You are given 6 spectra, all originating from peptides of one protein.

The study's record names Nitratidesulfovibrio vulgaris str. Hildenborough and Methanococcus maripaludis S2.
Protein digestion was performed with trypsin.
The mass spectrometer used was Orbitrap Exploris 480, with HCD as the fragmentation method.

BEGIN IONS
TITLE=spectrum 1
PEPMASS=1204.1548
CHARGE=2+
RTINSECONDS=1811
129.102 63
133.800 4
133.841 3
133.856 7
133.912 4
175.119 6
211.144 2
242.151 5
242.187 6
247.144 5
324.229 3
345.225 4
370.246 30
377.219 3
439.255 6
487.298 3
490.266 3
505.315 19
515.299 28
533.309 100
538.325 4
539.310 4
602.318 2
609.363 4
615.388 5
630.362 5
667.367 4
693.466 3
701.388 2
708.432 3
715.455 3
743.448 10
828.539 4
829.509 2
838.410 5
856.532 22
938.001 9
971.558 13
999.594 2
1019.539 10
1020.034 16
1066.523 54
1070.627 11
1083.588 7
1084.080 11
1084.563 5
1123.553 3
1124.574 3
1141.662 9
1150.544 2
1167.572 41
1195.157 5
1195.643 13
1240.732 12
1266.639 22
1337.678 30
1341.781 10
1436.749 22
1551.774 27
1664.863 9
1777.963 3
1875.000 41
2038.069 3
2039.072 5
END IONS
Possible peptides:
1) AGIKYPLIDVAVTPMGNGAGHAVR (0.99)
Peak annotations:
ion	m/z
b5	533.31
y11	1066.52
y12	1167.57
y19	1875.00
y14	1337.68
b4	370.25
b5-H2O	515.30
y16	1551.77
y13	1266.64
y15	1436.75
b8	856.53
a5	505.32
y20^2+ M+1	1020.03
prec-NH3^2+	1195.64
b9	971.56
b12	1240.73
b10	1070.63
y20^2+	1019.54
b13	1341.78
b7	743.45
b11	1141.66
y19^2+	938.00
y17	1664.86
y21^2+	1083.59
y1	175.12
internal IK	242.19
internal PLID	439.26
b6	630.36
prec-H2O^2+	1195.16
y20 M+1	2039.07
b3	242.15
internal PLIDVA	609.36
y5	539.31
a8	828.54
y7	667.37
y3	345.23
internal PLIDV	538.33
internal PLI	324.23
y20	2038.07
a7	715.46
y12-NH3	1150.54
internal PL	211.14

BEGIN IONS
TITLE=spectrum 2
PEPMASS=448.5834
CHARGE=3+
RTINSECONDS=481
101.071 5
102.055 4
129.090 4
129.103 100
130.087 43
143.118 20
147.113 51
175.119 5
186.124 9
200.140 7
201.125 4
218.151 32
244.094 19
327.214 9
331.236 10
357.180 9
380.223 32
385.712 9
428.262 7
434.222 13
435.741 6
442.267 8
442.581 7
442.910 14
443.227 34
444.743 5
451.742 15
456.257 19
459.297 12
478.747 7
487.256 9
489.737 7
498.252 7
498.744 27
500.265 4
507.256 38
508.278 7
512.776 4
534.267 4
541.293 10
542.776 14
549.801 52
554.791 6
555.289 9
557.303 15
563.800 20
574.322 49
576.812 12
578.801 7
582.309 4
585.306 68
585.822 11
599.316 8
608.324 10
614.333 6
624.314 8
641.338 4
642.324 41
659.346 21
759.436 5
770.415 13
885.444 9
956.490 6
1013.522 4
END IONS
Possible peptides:
1) GLREEGKDQIAK (0.99)
Peak annotations:
ion	m/z
y1-H2O	129.10
b5	585.31
y1	147.11
y5	574.32
y1-NH3	130.09
b6	642.32
b9^2+	507.26
b8^2+	443.23
y2	218.15
y7^2+	380.22
b9-NH3^2+	498.74
b10^2+	563.80
a2	143.12
b4	456.26
internal DQ	244.09
a5	557.30
prec-NH3^3+	442.91
b8-H2O^2+	434.22
b7	770.42
y4	459.30
y3	331.24
b7^2+	385.71
b3	327.21
b10-NH3^2+	555.29
b8	885.44
internal DQI	357.18
internal GK	186.12
b11^2+	599.32
b6-H2O	624.31
y4-NH3	442.27
y10-NH3^2+	578.80
y2-H2O	200.14
b9-H2O^2+	498.25
prec-H2O^3+	442.58
a4	428.26
b10-H2O^2+	554.79
a6	614.33
y8-H2O^2+	435.74
immonium Q	101.07
y8^2+	444.74
y7	759.44
y9-H2O^2+	500.27
y2-NH3	201.13
immonium E	102.06

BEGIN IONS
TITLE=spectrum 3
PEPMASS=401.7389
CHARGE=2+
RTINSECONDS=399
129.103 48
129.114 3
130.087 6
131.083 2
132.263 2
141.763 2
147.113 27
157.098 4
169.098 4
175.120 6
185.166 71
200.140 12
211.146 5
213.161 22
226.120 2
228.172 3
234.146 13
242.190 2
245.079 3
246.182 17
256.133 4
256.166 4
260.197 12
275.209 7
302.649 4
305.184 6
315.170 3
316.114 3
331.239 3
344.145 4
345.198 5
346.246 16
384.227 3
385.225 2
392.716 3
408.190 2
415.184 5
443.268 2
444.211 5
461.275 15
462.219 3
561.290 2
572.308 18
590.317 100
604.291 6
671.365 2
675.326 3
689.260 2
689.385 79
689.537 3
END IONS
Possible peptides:
1) IVEDAKK (0.99)
Peak annotations:
ion	m/z
y5	590.32
y6	689.39
a2	185.17
y1-H2O	129.10
y1	147.11
b2	213.16
y5-H2O	572.31
y3	346.25
y4	461.28
internal AK	200.14
y2	275.21
y1-NH3	130.09
y6^2+	345.20
internal VEDA	415.18
internal EDAK	444.21
internal VED	344.15
internal ED	245.08
internal DAK	315.17
internal EDA	316.11
y4-H2O	443.27

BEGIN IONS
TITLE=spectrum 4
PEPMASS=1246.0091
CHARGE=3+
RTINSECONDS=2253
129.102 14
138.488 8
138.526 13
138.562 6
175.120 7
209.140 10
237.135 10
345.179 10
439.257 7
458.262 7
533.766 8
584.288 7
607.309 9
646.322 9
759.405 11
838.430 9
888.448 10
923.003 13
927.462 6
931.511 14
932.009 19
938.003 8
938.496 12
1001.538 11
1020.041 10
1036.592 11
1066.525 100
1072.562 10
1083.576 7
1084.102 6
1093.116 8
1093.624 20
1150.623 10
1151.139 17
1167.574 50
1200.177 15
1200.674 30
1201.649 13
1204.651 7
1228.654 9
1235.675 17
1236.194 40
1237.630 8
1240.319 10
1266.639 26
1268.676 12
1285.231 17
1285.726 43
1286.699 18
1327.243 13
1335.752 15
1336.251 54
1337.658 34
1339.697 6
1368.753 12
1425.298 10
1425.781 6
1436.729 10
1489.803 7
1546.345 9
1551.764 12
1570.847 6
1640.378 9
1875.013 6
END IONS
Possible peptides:
1) TKDIGMLELAEKAGIKYPLIDVAVTPMGNGAGHAVR (0.98)
Peak annotations:
ion	m/z
y11	1066.53
y12	1167.57
b24^2+ M+1	1285.73
y14	1337.66
b22^2+ M+1	1200.67
y13	1266.64
b20^2+ M+1	1093.62
b17^2+ M+1	932.01
b23^2+	1235.68
b24^2+	1285.23
b22^2+	1200.18
b25^2+	1335.75
b17^2+	931.51
b17-NH3^2+	923.00
b25-NH3^2+	1327.24
y16	1551.76
b19^2+	1036.59
b7	759.41
b9	1001.54
b21^2+	1150.62
b8	888.45
prec-NH3^3+	1240.32
b10	1072.56
b3	345.18
y15	1436.73
b6	646.32
y9	838.43
b20^2+	1093.12
y11^2+	533.77
y19^2+	938.00
b4	458.26
internal PLID	439.26
y12^2+	584.29
y1	175.12
y21^2+	1083.58
b20-H2O^2+	1084.10
b15	1570.85
y19	1875.01

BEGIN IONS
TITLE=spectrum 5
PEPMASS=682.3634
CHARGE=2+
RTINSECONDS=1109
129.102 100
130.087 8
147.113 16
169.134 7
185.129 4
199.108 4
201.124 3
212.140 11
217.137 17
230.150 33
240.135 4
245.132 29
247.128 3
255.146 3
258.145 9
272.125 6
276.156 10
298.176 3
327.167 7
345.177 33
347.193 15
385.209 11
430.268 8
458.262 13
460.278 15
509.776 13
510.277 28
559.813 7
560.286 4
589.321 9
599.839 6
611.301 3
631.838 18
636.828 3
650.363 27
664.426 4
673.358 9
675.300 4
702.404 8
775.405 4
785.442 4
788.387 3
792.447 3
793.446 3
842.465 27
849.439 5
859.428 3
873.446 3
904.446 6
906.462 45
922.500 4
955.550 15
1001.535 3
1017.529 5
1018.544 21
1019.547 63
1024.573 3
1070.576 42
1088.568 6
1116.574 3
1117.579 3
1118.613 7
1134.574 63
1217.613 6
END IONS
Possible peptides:
1) TKDIGM(ox)LELAEK (0.99)
Peak annotations:
ion	m/z
y1-H2O	129.10
y9	1019.55
y10	1134.57
y8	906.46
y10-CH4SO	1070.58
b2	230.15
b3	345.18
y9^2+	510.28
y8-CH4SO	842.47
prec-CH4SO^2+	650.36
y11^2+	631.84
y1	147.11
y4	460.28
y3	347.19
y9-CH4SO	955.55
b4	458.26
b2-H2O	212.14
y2	276.16
y5	589.32
prec-H2O^2+	673.36
y2-H2O	258.15
y6	702.40
a4	430.27
y1-NH3	130.09
b3-H2O	327.17
b8	904.45
y11-CH4SO^2+	599.84
b10	1088.57
b11	1217.61
y7	849.44
b9	1017.53
y7-CH4SO	785.44
b7	775.41
internal LA	185.13
b10-CH4SO	1024.57
y9-H2O	1001.54

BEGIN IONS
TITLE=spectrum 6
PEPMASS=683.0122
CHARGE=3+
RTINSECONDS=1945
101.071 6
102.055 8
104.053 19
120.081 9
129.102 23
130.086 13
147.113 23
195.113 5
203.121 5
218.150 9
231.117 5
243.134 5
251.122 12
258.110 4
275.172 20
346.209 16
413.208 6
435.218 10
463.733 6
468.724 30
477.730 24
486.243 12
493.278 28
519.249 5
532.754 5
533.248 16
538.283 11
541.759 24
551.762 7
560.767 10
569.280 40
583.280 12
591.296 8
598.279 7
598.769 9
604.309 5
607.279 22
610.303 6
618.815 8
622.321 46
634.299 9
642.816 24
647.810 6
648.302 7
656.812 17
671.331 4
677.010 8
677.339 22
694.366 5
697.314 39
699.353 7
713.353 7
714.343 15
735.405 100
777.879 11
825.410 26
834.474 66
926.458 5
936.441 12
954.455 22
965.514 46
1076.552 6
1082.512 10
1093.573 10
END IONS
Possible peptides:
1) MFRFDKEQMVIEFAGAK (0.99)
Peak annotations:
ion	m/z
y7	735.41
y8	834.47
y9	965.51
y6	622.32
b5	697.31
b7-H2O^2+	468.72
y5	493.28
b6	825.41
b7^2+	477.73
b8^2+	541.76
y1	147.11
y1-H2O	129.10
prec-NH3^3+	677.34
b9^2+	607.28
b7	954.46
y3	275.17
immonium M	104.05
b10^2+	656.81
y4	346.21
b8-NH3^2+	533.25
y1-NH3	130.09
b7-H2O	936.44
a2	251.12
y10-H2O^2+	538.28
b12^2+	777.88
y10	1093.57
b8	1082.51
b3	435.22
y2	218.15
b9-NH3^2+	598.77
immonium F	120.08
immonium E	102.06
prec-H2O^3+	677.01
b10-NH3^2+	648.30
b9-H2O^2+	598.28
b11^2+	713.35
immonium Q	101.07
y10-NH3	1076.55
b6^2+	413.21
b10-H2O^2+	647.81
internal MV-CO	203.12
a7	926.46
b8-H2O^2+	532.75
y6-H2O	604.31
internal MV	231.12
internal IE	243.13
internal EQ	258.11

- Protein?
  Tetrahydromethanopterin S-methyltransferase subunit H (mtrH, Q6LWY7, Methanococcus maripaludis).

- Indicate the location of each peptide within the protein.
  MFRFDKEQMVIEFAGAK (1-17), IVEDAKK (40-46), TKDIGMLELAEK (175-186), TKDIGMLELAEKAGIKYPLIDVAVTPMGNGAGHAVR (175-210), AGIKYPLIDVAVTPMGNGAGHAVR (187-210), GLREEGKDQIAK (243-254).

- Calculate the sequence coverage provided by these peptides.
  In residues: 72 of 319, or 23%.